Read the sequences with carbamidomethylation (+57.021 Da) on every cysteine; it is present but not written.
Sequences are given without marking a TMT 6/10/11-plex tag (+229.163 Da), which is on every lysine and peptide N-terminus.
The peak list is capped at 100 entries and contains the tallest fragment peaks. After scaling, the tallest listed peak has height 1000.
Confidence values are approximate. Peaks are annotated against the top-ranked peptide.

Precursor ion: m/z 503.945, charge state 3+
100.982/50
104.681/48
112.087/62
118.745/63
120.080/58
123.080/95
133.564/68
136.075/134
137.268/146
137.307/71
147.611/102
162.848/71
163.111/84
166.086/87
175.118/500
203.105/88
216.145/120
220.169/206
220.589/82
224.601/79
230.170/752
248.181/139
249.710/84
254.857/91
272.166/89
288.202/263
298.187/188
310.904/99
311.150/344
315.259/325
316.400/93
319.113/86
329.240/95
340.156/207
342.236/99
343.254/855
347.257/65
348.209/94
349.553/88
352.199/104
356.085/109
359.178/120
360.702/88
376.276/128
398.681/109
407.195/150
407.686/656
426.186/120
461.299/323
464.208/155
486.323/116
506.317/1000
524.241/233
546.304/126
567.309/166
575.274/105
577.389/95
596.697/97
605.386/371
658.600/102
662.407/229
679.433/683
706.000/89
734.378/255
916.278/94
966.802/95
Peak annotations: 112.087 R-NH3 immonium, 136.075 Y immonium, 175.118 y_1, 230.170 cleaved tag, 288.202 y_2, 311.150 y_5++, 315.259 a_1, 343.254 b_1, 359.178 y_6-NH3++, 506.317 b_2, 524.241 y_4, 577.389 a_3, 605.386 b_3, 662.407 b_4, 734.378 y_6
Interpretation: IYVGNLPPDIR plus an aluminium ion in place of three protons (+23.958 Da), site not determined
Assignment confidence: 90%
Other possibilities: none close
Neutral mass: 1508.813 Da

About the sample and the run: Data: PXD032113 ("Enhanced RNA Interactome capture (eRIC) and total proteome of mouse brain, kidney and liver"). This one is from Mus musculus. Digestion protease: trypsin. The data come from Orbitrap Fusion Lumos.